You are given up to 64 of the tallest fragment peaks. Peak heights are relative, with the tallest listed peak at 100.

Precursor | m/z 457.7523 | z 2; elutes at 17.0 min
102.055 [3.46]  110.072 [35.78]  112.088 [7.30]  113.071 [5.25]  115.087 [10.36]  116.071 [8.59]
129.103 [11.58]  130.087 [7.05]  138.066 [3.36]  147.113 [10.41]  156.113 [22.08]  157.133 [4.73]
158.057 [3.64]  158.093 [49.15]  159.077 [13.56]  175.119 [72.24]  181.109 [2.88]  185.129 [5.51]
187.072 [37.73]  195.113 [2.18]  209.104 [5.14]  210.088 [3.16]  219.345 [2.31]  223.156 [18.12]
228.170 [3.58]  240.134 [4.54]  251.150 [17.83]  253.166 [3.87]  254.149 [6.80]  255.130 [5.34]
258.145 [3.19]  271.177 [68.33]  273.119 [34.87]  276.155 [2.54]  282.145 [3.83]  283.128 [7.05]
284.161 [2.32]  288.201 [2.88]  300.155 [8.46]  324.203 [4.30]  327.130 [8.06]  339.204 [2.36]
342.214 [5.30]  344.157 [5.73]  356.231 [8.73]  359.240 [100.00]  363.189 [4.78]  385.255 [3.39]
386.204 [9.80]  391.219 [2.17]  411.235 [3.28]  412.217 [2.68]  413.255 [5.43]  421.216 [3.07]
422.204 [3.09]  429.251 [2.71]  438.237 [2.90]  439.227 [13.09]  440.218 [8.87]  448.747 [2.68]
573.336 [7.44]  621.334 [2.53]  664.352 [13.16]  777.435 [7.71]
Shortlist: {"HLSTLSEK": "probable, 95%"}
Formula: C39H67N11O14; Theoretical neutral mass: 913.4869 Da; Mass error: +3.4 ppm; Share of listed intensity explained: 21%; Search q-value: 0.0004; From protein: Apolipoprotein A-I (APOA1, P02647); Protein positions: 223-230; Specificity: one end was not made by the enzyme; Residues whose order the peaks leave open: S3-T4
Fragment annotation: y1 at 147.113, y2 at 276.155, y3 at 363.189, y6 at 664.352, y7 at 777.435, b2 at 251.150, b4 at 439.227, y1-H2O at 129.103, y1-NH3 at 130.087, y2-H2O at 258.145, b4-H2O at 421.216, b6-H2O at 621.334, a2 at 223.156, a4 at 411.235, parent-H2O²⁺ at 448.747, imm. E at 102.055, imm. H at 110.072

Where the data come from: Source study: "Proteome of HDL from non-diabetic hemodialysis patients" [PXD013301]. The specimen is from Homo sapiens. Proteins were proteolysed with trypsin. Mass spectrometer: Q Exactive.